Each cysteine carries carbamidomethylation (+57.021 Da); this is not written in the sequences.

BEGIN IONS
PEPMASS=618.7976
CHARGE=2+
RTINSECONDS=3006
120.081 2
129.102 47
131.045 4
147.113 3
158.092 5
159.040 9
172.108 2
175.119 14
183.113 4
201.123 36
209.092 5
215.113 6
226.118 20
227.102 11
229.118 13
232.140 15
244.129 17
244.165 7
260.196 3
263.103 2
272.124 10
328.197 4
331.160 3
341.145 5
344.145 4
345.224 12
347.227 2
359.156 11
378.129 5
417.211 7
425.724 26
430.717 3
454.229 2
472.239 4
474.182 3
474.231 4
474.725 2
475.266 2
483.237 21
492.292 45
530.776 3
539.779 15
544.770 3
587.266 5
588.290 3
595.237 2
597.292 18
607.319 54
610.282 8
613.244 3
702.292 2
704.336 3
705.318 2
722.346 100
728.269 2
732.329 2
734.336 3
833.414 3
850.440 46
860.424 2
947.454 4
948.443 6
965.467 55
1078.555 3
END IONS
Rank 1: (carb)-DLDKDDFLGR (firm)
Precursor mass error: +2.0 ppm
Backbone bonds with an ion: 9 of 9
Taxon: Homo sapiens
Neutral mass: 1235.581 Da
Explained peaks:
mz,ion
722.346,y(6)
965.467,y(8)
607.319,y(5)
850.440,y(7)
492.292,y(4)
201.123,int(LD-CO)
425.724,y(7)(2+)
483.237,y(8)(2+)
244.129,a(2)
232.140,y(2)
539.779,y(9)(2+)
175.119,y(1)
229.118,int(LD)
345.224,y(3)
359.156,a(3)
272.124,b(2)
159.040,b(1)
610.282,prec-NH3(2+)
417.211,y(7)-NH3(2+)
215.113,y(2)-NH3
948.443,y(8)-NH3
378.129,int(DDF)
158.092,y(1)-NH3
472.239,int(LDKD)
328.197,y(3)-NH3
131.045,a(1)
474.231,y(8)-H2O(2+)
947.454,y(8)-H2O
833.414,y(7)-NH3
704.336,y(6)-H2O
1078.555,y(9)
474.182,int(DKDD)
530.776,y(9)-H2O(2+)
613.244,b(5)-NH3
263.103,int(DF)
120.081,F immonium
728.269,b(6)-NH3
705.318,y(6)-NH3
475.266,y(4)-NH3
474.725,y(8)-NH3(2+)

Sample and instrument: The sample material stems from Homo sapiens. Digestion was done with trypsin. The method of fragmentation was HCD.